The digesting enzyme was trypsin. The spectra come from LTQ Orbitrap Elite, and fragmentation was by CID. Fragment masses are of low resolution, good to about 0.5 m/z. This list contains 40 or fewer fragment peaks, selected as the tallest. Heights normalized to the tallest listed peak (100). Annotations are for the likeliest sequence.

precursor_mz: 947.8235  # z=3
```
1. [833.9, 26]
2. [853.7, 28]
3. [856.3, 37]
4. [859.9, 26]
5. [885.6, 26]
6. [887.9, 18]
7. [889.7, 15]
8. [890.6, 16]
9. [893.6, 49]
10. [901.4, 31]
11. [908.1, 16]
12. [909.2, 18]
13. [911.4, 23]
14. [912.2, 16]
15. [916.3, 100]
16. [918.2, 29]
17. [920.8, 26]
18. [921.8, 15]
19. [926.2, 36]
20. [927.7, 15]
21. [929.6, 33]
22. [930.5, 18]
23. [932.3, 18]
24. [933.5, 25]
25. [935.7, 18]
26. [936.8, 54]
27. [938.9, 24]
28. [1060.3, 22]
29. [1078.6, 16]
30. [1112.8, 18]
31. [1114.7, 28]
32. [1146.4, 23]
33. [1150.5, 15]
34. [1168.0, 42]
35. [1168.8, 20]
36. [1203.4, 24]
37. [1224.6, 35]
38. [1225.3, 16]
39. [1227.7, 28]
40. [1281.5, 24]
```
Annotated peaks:
1060.3 → y18++
1168.0 → y20++
1224.6 → y21++
1150.5 → b11-H2O+
Sequence: SGHLLSQPFNSSTPVLYYNKDAFKK
Probability correct: 0.60